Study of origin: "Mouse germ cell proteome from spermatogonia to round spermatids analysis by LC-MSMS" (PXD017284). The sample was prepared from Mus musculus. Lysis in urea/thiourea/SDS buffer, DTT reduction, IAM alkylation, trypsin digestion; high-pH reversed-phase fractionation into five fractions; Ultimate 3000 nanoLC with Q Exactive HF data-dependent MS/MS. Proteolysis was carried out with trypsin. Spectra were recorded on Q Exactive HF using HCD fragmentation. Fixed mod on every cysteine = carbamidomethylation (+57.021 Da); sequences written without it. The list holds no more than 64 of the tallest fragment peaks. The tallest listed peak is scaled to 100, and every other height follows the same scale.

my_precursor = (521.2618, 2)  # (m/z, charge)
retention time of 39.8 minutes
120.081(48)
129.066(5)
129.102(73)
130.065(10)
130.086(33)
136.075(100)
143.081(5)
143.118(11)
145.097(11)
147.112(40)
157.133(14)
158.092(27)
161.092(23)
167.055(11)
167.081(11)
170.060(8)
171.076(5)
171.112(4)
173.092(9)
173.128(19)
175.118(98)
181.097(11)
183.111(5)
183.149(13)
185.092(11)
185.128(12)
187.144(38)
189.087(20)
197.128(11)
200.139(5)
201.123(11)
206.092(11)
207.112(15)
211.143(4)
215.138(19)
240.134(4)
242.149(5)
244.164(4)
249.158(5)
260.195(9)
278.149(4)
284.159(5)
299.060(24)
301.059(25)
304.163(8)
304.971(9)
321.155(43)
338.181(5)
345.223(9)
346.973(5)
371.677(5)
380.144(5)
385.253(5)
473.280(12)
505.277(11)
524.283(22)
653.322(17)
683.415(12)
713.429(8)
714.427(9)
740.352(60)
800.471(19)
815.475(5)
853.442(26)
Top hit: TSLSEYVSR
ID confidence: 99%
Mods: none
Calculated monoisotopic mass: 1040.5138 Da
Backbone bonds with an ion: 5 of 8
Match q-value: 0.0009
Protein match: Heat shock protein HSP 90-beta (Hsp90ab1, P11499)
Organism: Mus musculus
Precursor neutral mass: 1040.509 Da
Order not shown by the fragments: T1-S2, Y6-S8
Assigned peaks:
136.08 → imm(Y)
175.12 → y1
740.35 → y6
158.09 → y1-NH3
853.44 → y7
161.09 → a2
524.28 → y4
189.09 → b2
653.32 → y5
171.08 → b2-H2O
380.14 → internal SEY
284.16 → b3-H2O